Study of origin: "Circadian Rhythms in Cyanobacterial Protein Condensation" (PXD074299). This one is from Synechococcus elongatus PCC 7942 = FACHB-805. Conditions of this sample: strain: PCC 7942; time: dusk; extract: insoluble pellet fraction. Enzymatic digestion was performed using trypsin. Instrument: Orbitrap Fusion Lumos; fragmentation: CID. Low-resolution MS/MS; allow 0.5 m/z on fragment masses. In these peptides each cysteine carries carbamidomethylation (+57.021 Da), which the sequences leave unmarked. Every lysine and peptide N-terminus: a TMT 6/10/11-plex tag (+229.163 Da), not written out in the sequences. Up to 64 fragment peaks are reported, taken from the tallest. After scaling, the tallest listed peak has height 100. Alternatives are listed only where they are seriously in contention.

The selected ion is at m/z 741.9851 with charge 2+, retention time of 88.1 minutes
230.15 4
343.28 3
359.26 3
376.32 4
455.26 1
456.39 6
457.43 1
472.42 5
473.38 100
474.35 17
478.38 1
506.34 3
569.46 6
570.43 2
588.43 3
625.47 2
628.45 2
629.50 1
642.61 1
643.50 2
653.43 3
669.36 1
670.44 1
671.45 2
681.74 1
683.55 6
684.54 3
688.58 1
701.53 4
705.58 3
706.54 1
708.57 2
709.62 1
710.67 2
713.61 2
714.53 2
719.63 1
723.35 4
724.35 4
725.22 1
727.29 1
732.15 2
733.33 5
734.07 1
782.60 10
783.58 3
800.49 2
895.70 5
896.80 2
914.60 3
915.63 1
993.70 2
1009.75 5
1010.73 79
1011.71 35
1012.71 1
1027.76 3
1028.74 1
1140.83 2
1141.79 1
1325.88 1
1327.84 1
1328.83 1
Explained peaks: y1 +K = 376.32, y2 +P = 473.38, y3 +D = 588.43, y4 +I = 701.53, y6 +NV = 914.60, y7 +L = 1027.76, b1 +L = 343.28, b3 +LL = 569.46, b4 +N = 683.55, b5 +V = 782.60, b6 +I = 895.70, b7 +D = 1010.73, y1-NH3 = 359.26, y7-H2O = 1009.75, y2 isotope = 474.35, b6 isotope = 896.80, y6 isotope = 915.63, b7 isotope = 1011.71, y7 isotope = 1028.74
Peptide call: LLLNVIDPK (confidence 99%)
Share of listed intensity explained: 76%; Backbone bonds with an ion: 8 of 8; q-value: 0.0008; Source protein: Mg-protoporphyrin IX chelatase (Synpcc7942_0583, Q31QQ4); Residues: 29-37; Taxon: Synechococcus elongatus; Neutral mass: 1481.956 Da; Termini: one end was not made by the enzyme; Residues the ladder does not order: none